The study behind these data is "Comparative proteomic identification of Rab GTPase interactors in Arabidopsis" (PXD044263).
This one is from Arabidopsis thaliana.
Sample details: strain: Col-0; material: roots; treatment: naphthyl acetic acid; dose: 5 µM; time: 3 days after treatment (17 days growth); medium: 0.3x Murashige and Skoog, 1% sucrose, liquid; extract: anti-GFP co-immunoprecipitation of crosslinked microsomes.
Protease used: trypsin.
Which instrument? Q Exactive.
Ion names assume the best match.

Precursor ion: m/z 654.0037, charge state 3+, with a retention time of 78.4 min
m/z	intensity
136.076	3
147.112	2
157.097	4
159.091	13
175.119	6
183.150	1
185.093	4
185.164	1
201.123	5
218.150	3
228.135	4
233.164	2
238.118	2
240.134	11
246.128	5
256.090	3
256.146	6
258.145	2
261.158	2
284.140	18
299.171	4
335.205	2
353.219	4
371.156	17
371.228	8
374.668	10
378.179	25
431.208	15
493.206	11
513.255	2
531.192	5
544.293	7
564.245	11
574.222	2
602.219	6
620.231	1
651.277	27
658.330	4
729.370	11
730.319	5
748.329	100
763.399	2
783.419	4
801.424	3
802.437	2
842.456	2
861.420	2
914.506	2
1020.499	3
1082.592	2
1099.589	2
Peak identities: 147.11 y1 +K; 218.15 y2 +A; 378.18 y3 +C[+57.0215]; 493.21 y4 +D; 564.25 y5 +A; 651.28 y6 +S; 748.33 y7 +P; 374.67 y7++; 861.42 y8 +L; 431.21 y8++; 258.15 b2 +EK; 371.23 b3 +L; 801.42 b6 +PWF; 914.51 b7 +L; 1099.59 b9 +NA; 201.12 y2-NH3; 730.32 y7-H2O; 240.13 b2-H2O; 353.22 b3-H2O; 783.42 b6-H2O; 157.10 internal PS-CO; 185.09 internal PS; 228.14 internal LN; 233.16 internal FL-CO; 256.15 internal PW-CO; 261.16 internal FL; 284.14 internal PW; 299.17 internal LNA; 371.16 internal PSAD; 544.29 internal LPWF; 602.22 internal PSADC[+57.0215]A; 658.33 internal PWFLN; 729.37 internal PWFLNA; 159.09 Imm-W
Proposed peptide: EKLPWFLNALPSADC[+57.0215]AK (99%)
Chemical formula: C90H138N22O25S
Precursor error: -1.6 ppm
Observed mass: 1958.989 Da